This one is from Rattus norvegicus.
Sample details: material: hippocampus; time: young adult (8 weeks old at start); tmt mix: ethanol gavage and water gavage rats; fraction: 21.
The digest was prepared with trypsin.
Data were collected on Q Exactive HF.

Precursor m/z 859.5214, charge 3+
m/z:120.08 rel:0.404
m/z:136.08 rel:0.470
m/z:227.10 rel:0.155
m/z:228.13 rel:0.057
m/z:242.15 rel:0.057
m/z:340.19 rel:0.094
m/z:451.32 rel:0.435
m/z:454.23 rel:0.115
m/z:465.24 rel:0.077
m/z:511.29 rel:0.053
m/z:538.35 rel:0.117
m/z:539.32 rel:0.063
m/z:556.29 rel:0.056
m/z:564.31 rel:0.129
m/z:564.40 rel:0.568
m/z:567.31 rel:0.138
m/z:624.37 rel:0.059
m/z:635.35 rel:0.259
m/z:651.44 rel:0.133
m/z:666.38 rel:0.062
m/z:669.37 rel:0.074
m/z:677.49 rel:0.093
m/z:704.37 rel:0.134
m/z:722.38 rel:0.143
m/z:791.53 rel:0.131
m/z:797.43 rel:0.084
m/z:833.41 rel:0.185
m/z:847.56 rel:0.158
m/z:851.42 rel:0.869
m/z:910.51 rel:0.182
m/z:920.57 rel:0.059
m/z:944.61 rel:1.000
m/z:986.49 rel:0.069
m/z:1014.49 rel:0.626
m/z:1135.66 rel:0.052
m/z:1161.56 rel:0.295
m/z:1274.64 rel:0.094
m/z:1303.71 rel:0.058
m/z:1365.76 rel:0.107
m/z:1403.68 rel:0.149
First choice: LQWQLQIPGGTVVLVPPVLSK(tmtpro), 99%
Elemental formula: C116[13C]7H203N27[15N]2O30 | Calculated monoisotopic mass: 2575.5426 Da | Intensity explained: 30% | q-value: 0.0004 | From protein: Immunoglobulin superfamily containing leucine-rich repeat protein 2 (Islr2, M0R4G0) | Residues: 271-291 | Taxon: Rattus norvegicus | Order not shown by the fragments: L1-Q2, W3-Q4, P8-V15, P17-V18
Marked peaks: {"242.15": "b2", "451.32": "y1", "511.29": "internal PGGTVV", "538.35": "y2", "556.29": "b4", "651.44": "y3", "669.37": "b5", "797.43": "b6", "847.56": "y5", "910.51": "b7", "944.61": "y6", "1303.71": "b12-H2O"}